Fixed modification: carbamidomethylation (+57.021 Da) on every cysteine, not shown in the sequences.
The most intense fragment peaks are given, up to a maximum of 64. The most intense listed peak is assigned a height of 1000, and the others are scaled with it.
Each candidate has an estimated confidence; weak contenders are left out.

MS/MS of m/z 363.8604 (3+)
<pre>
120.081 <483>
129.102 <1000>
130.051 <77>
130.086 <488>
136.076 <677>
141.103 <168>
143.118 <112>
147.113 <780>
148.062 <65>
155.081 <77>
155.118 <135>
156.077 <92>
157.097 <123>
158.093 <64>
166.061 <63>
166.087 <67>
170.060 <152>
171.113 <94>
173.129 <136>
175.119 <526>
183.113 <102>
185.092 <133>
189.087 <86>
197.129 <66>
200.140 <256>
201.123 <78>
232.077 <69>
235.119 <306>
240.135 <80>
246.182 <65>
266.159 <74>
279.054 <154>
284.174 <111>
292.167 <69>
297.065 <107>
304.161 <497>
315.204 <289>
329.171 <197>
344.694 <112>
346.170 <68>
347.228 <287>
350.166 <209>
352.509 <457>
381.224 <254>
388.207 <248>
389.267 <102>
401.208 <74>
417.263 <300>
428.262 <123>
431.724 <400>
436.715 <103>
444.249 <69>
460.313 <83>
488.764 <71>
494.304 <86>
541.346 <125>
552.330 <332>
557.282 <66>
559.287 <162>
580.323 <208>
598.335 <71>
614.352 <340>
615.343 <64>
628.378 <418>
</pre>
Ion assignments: {"175.12": "y1 +R", "304.16": "y2 +E", "344.69": "y5^2 +LRD", "388.21": "y6^2 +S", "431.72": "y7^2 +S", "158.09": "y1-NH3", "557.28": "y4-H2O", "200.14": "a2"}
Leading candidate: NLSSLRDER (0.99)
Mods: none | Elemental formula: C43H76N16O17 | Cleavages seen: 5 of 8 | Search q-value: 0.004 | Observed mass: 1088.559 Da | Order taken from the database: N1-L2, L5-D7

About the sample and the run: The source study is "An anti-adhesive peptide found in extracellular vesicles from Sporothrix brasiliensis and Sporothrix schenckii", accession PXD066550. The material is from Sporothrix sp. Digestion protease: trypsin. The instrument in this experiment was Orbitrap Exploris 480; ions were fragmented by HCD.